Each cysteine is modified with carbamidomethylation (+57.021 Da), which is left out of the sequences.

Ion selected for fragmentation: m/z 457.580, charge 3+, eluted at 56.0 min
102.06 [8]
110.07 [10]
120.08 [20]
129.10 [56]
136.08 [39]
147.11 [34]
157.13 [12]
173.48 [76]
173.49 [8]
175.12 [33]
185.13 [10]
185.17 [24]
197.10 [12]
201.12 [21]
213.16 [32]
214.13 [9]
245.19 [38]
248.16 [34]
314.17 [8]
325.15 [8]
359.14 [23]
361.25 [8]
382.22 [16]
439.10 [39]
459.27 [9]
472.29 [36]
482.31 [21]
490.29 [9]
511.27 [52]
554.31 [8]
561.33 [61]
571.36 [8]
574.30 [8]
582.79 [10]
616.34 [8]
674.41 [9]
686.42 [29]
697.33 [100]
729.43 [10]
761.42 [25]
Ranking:
- GRPAEADIAELTK - 99%
Modifications: none
Chemical formula: C58H99N17O21
Monoisotopic mass: 1369.7201 Da
Backbone bonds with an ion: 9 of 12
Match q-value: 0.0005
Protein: Phosphoenolpyruvate synthase (DVU_1833, Q72B07)
Position in protein: 13-25
Protein's organism: Nitratidesulfovibrio vulgaris
Neutral mass: 1369.718 Da
Peaks accounted for: 102.06 is imm. E, 129.10 is y1-H2O, 147.11 is y1, 197.10 is b2-NH3, 214.13 is b2, 248.16 is y2, 314.17 is int(IAE), 361.25 is y3, 382.22 is b4, 490.29 is y4, 511.27 is b5, 561.33 is y5, 674.41 is y6, 697.33 is b7

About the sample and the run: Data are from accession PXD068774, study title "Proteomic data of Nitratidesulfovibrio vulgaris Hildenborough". Sample source (organism): Nitratidesulfovibrio vulgaris str. Hildenborough. Sample details: strain: Hildenborough DSM 644; material: whole cell pellet; treatment: no sulfamethoxazole; dose: 0 µM; medium: hydrogen, acetate, sulfate; time: day 31, late stationary phase; extract: tryptic digest of crude extract. Cleavage enzyme: trypsin. The peptide ions were fragmented by HCD; the mass spectrometer was Orbitrap Fusion.